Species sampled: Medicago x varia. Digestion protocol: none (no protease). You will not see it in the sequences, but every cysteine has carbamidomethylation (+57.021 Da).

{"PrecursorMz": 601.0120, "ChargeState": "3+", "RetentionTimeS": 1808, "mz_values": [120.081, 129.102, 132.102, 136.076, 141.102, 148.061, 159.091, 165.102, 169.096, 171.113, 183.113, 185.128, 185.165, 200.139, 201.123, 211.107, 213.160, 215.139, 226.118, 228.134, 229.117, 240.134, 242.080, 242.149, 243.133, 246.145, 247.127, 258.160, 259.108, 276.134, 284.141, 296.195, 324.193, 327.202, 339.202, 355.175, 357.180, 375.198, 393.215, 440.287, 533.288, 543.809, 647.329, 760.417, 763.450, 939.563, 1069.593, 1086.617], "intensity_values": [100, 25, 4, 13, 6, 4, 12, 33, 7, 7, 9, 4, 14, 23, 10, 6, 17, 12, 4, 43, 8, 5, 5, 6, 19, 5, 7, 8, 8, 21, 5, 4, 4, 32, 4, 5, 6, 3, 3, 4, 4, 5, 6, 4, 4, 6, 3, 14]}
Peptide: FQVLNIPTKINKGTVE
ID confidence: 99%
Other candidates: none
Monoisotopic mass: 1800.0145 Da; Error: -0.2 ppm; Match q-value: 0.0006; Residues the ladder does not order: F1-Q2, L4-I6, P7-K9, K12-T14
Fragment ions: 120.081 is Imm-F, 327.202 is internal VLN, 276.134 is b2, 1086.617 is y10, 259.108 is b2-17, 229.117 is y2-18, 247.127 is y2, 647.329 is y6, 543.809 is y10^2, 148.061 is y1, 533.288 is y5, 440.287 is internal VLNI, 763.450 is y14^2, 760.417 is y7, 375.198 is b3, 1069.593 is y10-17